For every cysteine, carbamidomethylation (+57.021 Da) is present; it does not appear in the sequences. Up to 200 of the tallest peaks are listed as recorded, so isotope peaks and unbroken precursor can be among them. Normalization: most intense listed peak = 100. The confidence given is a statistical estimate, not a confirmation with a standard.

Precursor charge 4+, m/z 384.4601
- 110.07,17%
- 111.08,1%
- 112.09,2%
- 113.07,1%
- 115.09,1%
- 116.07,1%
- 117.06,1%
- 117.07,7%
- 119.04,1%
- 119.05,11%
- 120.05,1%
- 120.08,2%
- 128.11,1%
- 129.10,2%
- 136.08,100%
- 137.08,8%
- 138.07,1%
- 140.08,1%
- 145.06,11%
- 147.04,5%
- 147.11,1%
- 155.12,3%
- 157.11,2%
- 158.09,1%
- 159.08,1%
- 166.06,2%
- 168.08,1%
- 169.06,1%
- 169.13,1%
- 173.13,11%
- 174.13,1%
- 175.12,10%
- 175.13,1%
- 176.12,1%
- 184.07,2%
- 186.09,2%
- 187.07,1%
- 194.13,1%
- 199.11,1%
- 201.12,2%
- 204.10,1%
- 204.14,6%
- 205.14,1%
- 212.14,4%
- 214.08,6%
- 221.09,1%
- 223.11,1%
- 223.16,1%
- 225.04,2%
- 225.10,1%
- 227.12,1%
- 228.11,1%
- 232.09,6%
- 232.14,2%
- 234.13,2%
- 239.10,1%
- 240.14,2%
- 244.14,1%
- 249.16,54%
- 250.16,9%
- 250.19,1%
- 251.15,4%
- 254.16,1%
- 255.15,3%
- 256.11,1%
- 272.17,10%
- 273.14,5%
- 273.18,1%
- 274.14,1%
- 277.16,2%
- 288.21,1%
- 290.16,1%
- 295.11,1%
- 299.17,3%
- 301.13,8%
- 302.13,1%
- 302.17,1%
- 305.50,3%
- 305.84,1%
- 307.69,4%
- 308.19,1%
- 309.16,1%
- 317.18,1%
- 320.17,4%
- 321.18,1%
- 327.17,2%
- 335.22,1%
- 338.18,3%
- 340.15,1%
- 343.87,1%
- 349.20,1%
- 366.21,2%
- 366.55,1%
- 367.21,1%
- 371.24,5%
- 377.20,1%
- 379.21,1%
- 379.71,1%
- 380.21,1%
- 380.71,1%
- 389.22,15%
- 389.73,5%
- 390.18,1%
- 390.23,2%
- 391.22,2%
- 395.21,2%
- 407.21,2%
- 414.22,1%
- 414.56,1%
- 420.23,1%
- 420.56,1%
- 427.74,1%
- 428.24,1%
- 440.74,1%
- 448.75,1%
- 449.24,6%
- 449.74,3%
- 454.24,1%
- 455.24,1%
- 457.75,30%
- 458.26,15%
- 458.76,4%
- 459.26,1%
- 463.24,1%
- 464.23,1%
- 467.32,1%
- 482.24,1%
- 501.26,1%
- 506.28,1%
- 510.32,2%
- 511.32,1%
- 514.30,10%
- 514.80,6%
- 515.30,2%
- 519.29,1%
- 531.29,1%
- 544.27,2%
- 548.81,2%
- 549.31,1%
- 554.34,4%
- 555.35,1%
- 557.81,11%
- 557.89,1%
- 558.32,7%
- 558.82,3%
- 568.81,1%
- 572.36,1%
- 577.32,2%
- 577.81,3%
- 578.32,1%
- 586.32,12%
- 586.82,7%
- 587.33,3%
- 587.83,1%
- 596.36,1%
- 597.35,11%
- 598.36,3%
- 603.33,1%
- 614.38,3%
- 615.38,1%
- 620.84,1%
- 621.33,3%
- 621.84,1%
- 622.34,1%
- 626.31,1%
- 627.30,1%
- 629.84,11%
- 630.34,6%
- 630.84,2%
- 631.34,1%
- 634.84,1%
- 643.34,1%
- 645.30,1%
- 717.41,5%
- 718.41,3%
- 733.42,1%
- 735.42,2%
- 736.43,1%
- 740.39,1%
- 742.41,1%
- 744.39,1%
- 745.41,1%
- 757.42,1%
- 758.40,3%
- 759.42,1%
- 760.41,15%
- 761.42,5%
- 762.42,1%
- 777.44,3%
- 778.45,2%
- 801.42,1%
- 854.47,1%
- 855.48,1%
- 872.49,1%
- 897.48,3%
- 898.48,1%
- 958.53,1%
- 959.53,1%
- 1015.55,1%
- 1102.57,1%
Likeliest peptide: YISGSIHYSRVPR (confidence 99%)
Calculated mass: 1533.8052 Da; Mass error: +4.0 ppm; From protein: Beta-galactosidase (GLB1, P16278); Protein positions: 50-62; Taxon: Homo sapiens; Measured neutral mass: 1533.811 Da
Peak labels:
175.12: y(1)
272.17: y(2)
371.24: y(3)
614.38: y(5)
307.69: y(5)^2
777.44: y(6)
389.22: y(6)^2
457.75: y(7)^2
305.50: y(7)^3
514.30: y(8)^2
557.81: y(9)^2
586.32: y(10)^2
391.22: y(10)^3
629.84: y(11)^2
420.23: y(11)^3
277.16: b(2)
454.24: b(12)^3
157.11: y(1)-H2O
158.09: y(1)-NH3
254.16: y(2)-H2O
255.15: y(2)-NH3
510.32: y(4)-NH3
596.36: y(5)-H2O
597.35: y(5)-NH3
760.41: y(6)-NH3
897.48: y(7)-NH3
448.75: y(7)-H2O^2
449.24: y(7)-NH3^2
548.81: y(9)-H2O^2
577.32: y(10)-H2O^2
577.81: y(10)-NH3^2
620.84: y(11)-H2O^2
249.16: a(2)
117.07: int(SG-CO)
145.06: int(SG)
173.13: int(IS-CO)
201.12: int(IS)
214.08: int(SGS-H2O)
223.16: int(IH-CO)
232.09: int(SGS)
244.14: int(SR)
251.15: int(IH)
273.14: int(HY-CO)
301.13: int(HY)
320.17: int(SIH-H2O)
338.18: int(SIH)
407.21: int(YSR)
544.27: int(HYSR)
110.07: Imm-H
112.09: Imm-R-NH3
136.08: Imm-Y
111.08: Imm-H M+1
137.08: Imm-Y M+1
174.13: int(IS-CO) M+1
176.12: y(1) M+1
250.16: a(2) M+1
273.18: y(2) M+1
274.14: int(HY-CO) M+1
302.13: int(HY) M+1
305.84: y(7)^3 M+1
308.19: y(5)^2 M+1
321.18: int(SIH-H2O) M+1
389.73: y(6)^2 M+1
390.23: y(6)^2 M+2
420.56: y(11)^3 M+1
449.74: y(7)-NH3^2 M+1
458.26: y(7)^2 M+1
458.76: y(7)^2 M+2
459.26: y(7)^2 M+3
511.32: y(4)-NH3 M+1
514.80: y(8)^2 M+1
515.30: y(8)^2 M+2
549.31: y(9)-H2O^2 M+1
558.32: y(9)^2 M+1
558.82: y(9)^2 M+2
578.32: y(10)-NH3^2 M+1
586.82: y(10)^2 M+1
587.33: y(10)^2 M+2
587.83: y(10)^2 M+3
598.36: y(5)-NH3 M+1
615.38: y(5) M+1
630.34: y(11)^2 M+1
630.84: y(11)^2 M+2
631.34: y(11)^2 M+3
761.42: y(6)-NH3 M+1
762.42: y(6)-NH3 M+2
778.45: y(6) M+1
898.48: y(7)-NH3 M+1

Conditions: The sample analysed here came from Homo sapiens. Protease for the digest: trypsin. Fragmentation | HCD.